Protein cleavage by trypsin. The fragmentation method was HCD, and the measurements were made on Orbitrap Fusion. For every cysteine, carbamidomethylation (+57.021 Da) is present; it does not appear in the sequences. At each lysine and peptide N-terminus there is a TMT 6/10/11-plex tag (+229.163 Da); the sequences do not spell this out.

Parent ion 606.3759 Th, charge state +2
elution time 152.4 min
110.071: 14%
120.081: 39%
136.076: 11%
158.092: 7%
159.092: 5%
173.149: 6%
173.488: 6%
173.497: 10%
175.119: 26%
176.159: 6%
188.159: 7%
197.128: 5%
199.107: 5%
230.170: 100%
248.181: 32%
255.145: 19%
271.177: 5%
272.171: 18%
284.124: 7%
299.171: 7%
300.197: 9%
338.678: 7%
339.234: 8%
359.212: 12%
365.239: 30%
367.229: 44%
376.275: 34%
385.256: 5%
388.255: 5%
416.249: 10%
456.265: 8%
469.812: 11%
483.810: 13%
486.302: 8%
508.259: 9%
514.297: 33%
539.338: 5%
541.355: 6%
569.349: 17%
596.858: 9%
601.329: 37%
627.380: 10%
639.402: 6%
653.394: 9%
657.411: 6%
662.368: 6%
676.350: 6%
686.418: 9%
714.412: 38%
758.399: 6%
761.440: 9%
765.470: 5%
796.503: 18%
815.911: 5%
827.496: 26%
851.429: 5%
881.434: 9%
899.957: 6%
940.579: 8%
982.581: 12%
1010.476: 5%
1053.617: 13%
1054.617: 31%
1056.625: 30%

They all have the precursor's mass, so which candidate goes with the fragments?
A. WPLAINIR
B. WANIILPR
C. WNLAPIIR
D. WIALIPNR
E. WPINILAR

The answer is B, WANIILPR. b and y ion matches: 3 for A, 9 for B, 4 for C, 3 for D and 3 for E.

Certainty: confident, 99%
Interpreted peaks:
y1-NH3: 158.092
Imm-W: 159.092
y1: 175.119
intact tag: 230.170
y2-NH3: 255.145
y2: 272.171
internal ANI: 299.171
y3: 385.256
a1: 388.255
b1: 416.249
b3: 601.329
a4: 686.418
b4: 714.412
y7: 796.503
b5: 827.496
b6: 940.579